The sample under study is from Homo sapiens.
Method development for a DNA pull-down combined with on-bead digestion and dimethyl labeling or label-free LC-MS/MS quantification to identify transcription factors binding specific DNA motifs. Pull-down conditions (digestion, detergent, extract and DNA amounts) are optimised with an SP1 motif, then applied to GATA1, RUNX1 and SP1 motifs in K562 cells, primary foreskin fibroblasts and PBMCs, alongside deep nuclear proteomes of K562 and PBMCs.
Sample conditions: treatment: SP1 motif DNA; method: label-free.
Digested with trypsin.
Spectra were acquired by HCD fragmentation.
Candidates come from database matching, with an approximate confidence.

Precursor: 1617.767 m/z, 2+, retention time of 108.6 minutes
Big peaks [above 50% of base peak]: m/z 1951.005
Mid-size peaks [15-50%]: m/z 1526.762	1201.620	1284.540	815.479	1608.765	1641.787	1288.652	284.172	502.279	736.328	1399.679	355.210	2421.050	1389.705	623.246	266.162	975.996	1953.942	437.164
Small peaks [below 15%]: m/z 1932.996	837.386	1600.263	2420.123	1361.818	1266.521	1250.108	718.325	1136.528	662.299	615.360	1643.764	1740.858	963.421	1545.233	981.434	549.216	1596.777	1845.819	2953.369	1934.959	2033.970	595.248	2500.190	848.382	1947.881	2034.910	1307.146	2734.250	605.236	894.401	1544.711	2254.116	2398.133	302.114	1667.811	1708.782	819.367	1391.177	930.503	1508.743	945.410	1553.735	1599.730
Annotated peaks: 284.172: y2; 355.210: y3; 502.279: y4; 615.360: y5; 815.479: y7; 930.503: y8; 1201.620: y11; 1288.652: y12; 1389.705: y13; 1526.762: y14; 1641.787: y15; 1740.858: y16; 1951.005: y18; 975.996: y18²⁺; 2254.116: y21; 2398.133: y23; 1250.108: y24²⁺; 1399.679: y26²⁺; 437.164: b4; 623.246: b5; 736.328: b6; 837.386: b7; 894.401: b8; 981.434: b9; 1284.540: b12; 1708.782: b16; 1845.819: b17; 1544.711: b29²⁺; 266.162: y2-H2O; 1508.743: y14-H2O; 1932.996: y18-H2O; 1391.177: y26-NH3²⁺; 605.236: b5-H2O; 718.325: b6-H2O; 819.367: b7-H2O; 963.421: b9-H2O; 1266.521: b12-H2O; 595.248: a5; 1608.765: parent-H2O²⁺; 302.114: int(DW)
Sequence: SSFDWLTGSSTDPLVDHTSPSSDSLLFAHK - 0.99
Mods: none; Formula: C143H212N36O50; Calculated monoisotopic mass: 3233.5153 Da; Share of listed intensity explained: 76%; Cleavages seen: 20 of 29; Protein: DNA-dependent protein kinase catalytic subunit (PRKDC, P78527); Protein's organism: Homo sapiens; Precursor neutral mass: 3233.519 Da